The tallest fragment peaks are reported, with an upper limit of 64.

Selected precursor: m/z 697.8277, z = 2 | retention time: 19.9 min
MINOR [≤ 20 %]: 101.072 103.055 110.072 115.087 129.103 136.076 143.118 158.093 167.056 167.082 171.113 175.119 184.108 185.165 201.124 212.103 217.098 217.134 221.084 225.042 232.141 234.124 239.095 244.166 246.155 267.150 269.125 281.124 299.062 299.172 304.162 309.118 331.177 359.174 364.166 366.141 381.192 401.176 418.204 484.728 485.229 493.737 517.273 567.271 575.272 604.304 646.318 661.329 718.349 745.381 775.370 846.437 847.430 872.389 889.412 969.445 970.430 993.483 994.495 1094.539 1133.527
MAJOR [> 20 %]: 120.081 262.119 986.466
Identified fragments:
m/z 175.119: y1
m/z 304.162: y2
m/z 418.204: y3
m/z 517.273: y4
m/z 604.304: y5
m/z 661.329: y6
m/z 718.349: y7
m/z 775.370: y8
m/z 889.412: y9
m/z 986.466: y10
m/z 493.737: y10(2+)
m/z 1133.527: y11
m/z 567.271: y11(2+)
m/z 262.119: b3
m/z 158.093: y1-NH3
m/z 401.176: y3-NH3
m/z 872.389: y9-NH3
m/z 969.445: y10-NH3
m/z 484.728: y10-H2O(2+)
m/z 485.229: y10-NH3(2+)
m/z 234.124: a3
m/z 184.108: internal PN-CO
m/z 212.103: internal PN
m/z 269.125: internal PNG
m/z 359.174: internal FPN
m/z 120.081: immonium F
Shortlist:
1. GGFFPNGGGSVNER	0.99
Modifications: none; Theoretical neutral mass: 1393.6375 Da; Precursor error: +2.4 ppm; Protein: Uncharacterized protein (NITMOv2_1266, A0A0K2G9Z6); Taxon: Nitrospira moscoviensis; Precursor neutral mass: 1393.641 Da; Order not fixed by the main ion series: G1-F3
Probable second peptide in the scan: AVQTFTVAAEEAR [z=2] - b2 171.113, y2 246.155, b3 299.172, y6 646.318, y7 745.381, y8 846.437

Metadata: The sample comes from Nitrospira moscoviensis. Digestion of the proteins employed trypsin. These spectra were measured on Q Exactive.